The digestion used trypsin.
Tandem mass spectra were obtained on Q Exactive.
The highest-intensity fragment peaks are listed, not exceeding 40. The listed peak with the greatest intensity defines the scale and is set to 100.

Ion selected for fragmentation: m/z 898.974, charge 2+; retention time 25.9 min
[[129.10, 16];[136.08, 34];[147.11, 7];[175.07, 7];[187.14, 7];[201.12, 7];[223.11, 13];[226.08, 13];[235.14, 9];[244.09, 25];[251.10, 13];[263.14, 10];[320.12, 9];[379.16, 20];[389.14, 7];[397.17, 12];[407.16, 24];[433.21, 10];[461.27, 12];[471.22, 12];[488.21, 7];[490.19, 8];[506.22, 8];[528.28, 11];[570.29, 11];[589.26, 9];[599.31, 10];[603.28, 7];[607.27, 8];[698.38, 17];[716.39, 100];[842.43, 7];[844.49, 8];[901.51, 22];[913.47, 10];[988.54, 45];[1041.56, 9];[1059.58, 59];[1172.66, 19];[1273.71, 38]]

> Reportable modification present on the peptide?
Modifications to report: none.

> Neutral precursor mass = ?
Multiplying (m/z − 1.00728) by 2 gives a neutral mass of 1795.933 Da.

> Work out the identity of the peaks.
ion	m/z
y1	147.11
y4	461.27
y7	716.39
y8	844.49
y9	901.51
y10	988.54
y11	1059.58
y12	1172.66
y13	1273.71
b2	175.07
y1-H2O	129.10
y7-H2O	698.38
y11-H2O	1041.56
b3-H2O	244.09
b4-H2O	407.16
b5-H2O	506.22
b6-H2O	607.27
int(VT)	201.12
int(SY-CO)	223.11
int(YV-CO)	235.14
int(SY)	251.10
int(YV)	263.14
int(PSASQ)	471.22
int(PSASQV)	570.29
imm Y	136.08

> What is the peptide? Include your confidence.
SSSYVTIASGKPSASQVK (99%)

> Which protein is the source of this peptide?
Uncharacterized protein (BG04_437, A0A0B6AEG4), residues 113 to 130.

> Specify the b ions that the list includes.
b2.

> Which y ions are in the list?
y1, y4, y7, y8, y9, y10, y11, y12 and y13.